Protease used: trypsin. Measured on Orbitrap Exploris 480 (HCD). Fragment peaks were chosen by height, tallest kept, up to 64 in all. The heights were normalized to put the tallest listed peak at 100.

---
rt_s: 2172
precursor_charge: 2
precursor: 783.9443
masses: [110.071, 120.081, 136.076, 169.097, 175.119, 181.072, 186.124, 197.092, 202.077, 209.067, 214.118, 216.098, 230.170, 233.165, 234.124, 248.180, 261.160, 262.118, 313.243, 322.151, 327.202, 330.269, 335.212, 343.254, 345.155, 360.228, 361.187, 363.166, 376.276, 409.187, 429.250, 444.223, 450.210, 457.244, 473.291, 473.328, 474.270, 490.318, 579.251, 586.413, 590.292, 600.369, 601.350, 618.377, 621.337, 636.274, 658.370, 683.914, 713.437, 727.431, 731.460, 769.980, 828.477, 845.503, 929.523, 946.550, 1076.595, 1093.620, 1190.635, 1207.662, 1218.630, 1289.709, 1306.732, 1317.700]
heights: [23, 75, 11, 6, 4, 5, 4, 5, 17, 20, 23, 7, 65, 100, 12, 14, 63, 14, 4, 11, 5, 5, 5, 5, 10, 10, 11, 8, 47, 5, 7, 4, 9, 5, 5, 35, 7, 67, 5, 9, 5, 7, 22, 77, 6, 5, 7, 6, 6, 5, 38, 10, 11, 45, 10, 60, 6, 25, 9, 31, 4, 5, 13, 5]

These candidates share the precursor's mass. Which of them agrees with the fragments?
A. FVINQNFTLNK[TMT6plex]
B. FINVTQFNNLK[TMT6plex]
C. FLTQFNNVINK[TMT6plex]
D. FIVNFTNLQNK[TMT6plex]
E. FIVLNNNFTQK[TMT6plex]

FIVNFTNLQNK[TMT6plex], candidate D.

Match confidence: almost certain, 99%
Ion assignments:
| m/z | ion |
|---|---|
| 120.081 | Imm-F |
| 186.124 | internal VN-28 |
| 214.118 | internal VN |
| 216.098 | internal TN |
| 230.170 | whole tag |
| 233.165 | a2 |
| 234.124 | internal NF-28 |
| 261.160 | b2 |
| 262.118 | internal NF |
| 327.202 | internal IVN |
| 345.155 | internal NFT-18 |
| 360.228 | b3 |
| 361.187 | internal VNF |
| 363.166 | internal NFT |
| 376.276 | y1 |
| 457.244 | b4-17 |
| 473.291 | y2-17 |
| 474.270 | b4 |
| 490.318 | y2 |
| 600.369 | y3-18 |
| 601.350 | y3-17 |
| 618.377 | y3 |
| 621.337 | b5 |
| 731.460 | y4 |
| 828.477 | y5-17 |
| 845.503 | y5 |
| 929.523 | y6-17 |
| 946.550 | y6 |
| 1076.595 | y7-17 |
| 1093.620 | y7 |
| 1190.635 | y8-17 |
| 1207.662 | y8 |
| 1289.709 | y9-17 |
| 1306.732 | y9 |